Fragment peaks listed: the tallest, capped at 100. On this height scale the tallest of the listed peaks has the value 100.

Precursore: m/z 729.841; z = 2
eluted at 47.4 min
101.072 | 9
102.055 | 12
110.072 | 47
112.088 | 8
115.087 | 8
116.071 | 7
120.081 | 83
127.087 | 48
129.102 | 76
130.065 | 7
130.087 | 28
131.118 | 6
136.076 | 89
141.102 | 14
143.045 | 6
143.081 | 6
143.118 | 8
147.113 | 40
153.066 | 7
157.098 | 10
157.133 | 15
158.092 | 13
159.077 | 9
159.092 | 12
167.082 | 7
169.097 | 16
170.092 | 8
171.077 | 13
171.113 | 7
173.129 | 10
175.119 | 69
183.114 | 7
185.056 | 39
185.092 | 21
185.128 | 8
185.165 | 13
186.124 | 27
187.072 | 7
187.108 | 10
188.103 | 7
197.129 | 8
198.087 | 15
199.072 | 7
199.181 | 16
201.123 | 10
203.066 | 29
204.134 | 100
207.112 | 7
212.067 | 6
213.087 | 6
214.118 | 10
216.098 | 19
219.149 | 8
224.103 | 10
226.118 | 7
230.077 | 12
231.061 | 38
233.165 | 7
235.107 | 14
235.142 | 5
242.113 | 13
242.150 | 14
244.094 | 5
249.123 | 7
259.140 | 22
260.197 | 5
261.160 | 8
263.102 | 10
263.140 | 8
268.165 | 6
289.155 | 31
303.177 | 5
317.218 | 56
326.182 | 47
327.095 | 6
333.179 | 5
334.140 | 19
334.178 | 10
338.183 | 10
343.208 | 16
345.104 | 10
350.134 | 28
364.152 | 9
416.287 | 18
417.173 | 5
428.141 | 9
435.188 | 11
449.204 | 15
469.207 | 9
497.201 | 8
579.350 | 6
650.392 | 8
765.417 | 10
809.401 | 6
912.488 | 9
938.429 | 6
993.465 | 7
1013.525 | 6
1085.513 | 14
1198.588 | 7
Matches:
* DDNTTFDAYVIGK (99%)
Formula: C64H95N15O24 | Calculated mass: 1457.6674 Da | Share of listed intensity explained: 45% | Bond coverage: 11 of 12 | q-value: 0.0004 | Precursor neutral mass: 1457.667 Da | Stretches of unproven order: none
Peak annotations: 120.081 = F immonium, 129.102 = y1-H2O, 130.087 = y1-NH3, 136.076 = Y immonium, 147.113 = y1, 186.124 = y2-H2O, 187.108 = y2-NH3, 203.066 = a2, 204.134 = y2, 231.061 = b2, 317.218 = y3, 327.095 = b3-H2O, 334.140 = internal FDA, 334.178 = internal AYV, 345.104 = b3, 350.134 = internal DAY, 364.152 = internal TFD, 416.287 = y4, 428.141 = b4-H2O, 435.188 = internal TFDA, 449.204 = internal DAYV, 497.201 = internal FDAY, 579.350 = y5, 650.392 = y6, 765.417 = y7, 912.488 = y8, 1013.525 = y9

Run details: The protein sample was treated with trypsin for digestion. Acquired with HCD fragmentation.